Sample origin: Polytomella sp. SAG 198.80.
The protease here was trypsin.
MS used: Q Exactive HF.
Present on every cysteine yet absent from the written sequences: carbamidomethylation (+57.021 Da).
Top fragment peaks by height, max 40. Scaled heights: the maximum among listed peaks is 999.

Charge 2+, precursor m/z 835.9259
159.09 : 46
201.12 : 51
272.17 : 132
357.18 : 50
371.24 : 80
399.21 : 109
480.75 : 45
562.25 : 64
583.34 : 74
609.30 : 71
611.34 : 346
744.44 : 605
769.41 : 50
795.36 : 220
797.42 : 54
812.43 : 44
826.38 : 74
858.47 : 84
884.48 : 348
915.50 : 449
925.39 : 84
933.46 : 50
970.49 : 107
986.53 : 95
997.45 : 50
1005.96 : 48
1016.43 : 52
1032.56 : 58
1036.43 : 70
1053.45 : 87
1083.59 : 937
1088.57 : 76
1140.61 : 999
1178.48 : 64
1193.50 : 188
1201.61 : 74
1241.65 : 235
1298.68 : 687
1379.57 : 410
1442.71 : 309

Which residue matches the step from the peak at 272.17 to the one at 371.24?
The interval measures 99.07 and matches valine (V), residue mass 99.07.

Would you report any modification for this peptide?
Modifications to report: none.

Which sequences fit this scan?
DIGSGTGPAGNPYLVPR
Conf.: confident, 99%
Next best: n/a

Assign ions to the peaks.
201.12 [a2], 272.17 [y2], 371.24 [y3], 744.44 [y6], 769.41 [y16-H2O++], 795.36 [b10-H2O], 858.47 [y7], 915.50 [y8], 986.53 [y9], 1083.59 [y10], 1140.61 [y11], 1241.65 [y12], 1298.68 [y13], 1442.71 [y15]

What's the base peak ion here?
The ion y11 accounts for m/z 1140.61: the last 11 residues (GPAGNPYLVPR), charge 1+.

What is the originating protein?
Aldehyde dehydrogenase domain-containing protein (PPAR00522_LOCUS22303, A0A7S0VM25, Polytomella parva), residues 590 to 606.

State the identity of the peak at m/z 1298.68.
m/z 1298.68 corresponds to y13, i.e. the last 13 residues (GTGPAGNPYLVPR), charge 1+.